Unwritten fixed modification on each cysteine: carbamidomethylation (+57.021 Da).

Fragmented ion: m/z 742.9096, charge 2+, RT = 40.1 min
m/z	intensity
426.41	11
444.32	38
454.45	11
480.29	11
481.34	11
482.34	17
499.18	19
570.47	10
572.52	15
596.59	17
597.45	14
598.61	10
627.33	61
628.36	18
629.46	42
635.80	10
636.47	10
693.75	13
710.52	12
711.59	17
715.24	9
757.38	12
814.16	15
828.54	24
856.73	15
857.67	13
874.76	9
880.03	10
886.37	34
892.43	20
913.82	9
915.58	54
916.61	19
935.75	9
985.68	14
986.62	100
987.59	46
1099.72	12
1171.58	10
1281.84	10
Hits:
* LGTNIASAQGPTGLGK 0.99
PTMs: none
Calculated monoisotopic mass: 1483.7995 Da
Precursor error: +3.5 ppm
Cleavages seen: 8 of 15
Measured neutral mass: 1483.805 Da
Stretches of unproven order: L1-N4, P11-L14, G15-K16
Annotated peaks: 572.52 -> y6, 629.46 -> y7, 757.38 -> y8, 828.54 -> y9, 915.58 -> y10, 986.62 -> y11, 1099.72 -> y12, 570.47 -> b6, 1281.84 -> b14, 482.34 -> b5-NH3, 710.52 -> b8-H2O, 916.61 -> y10 isotope, 987.59 -> y11 isotope

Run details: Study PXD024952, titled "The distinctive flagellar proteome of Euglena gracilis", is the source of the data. In terms of species, the sample is from Euglena gracilis. Proteomic study of the flagella and pellicle of the photosynthetic protist Euglena gracilis. Isolated flagellar and pellicle fractions were each compared with whole cell lysate, three replicates each, to find proteins enriched in each fraction. The sample: strain: Z1; medium: Hutner's medium; material: flagellar fraction. The digesting enzyme was trypsin. Fragment spectra were generated by CID and measured on LTQ Orbitrap Velos. MS2 resolution: low (0.5 m/z tolerance).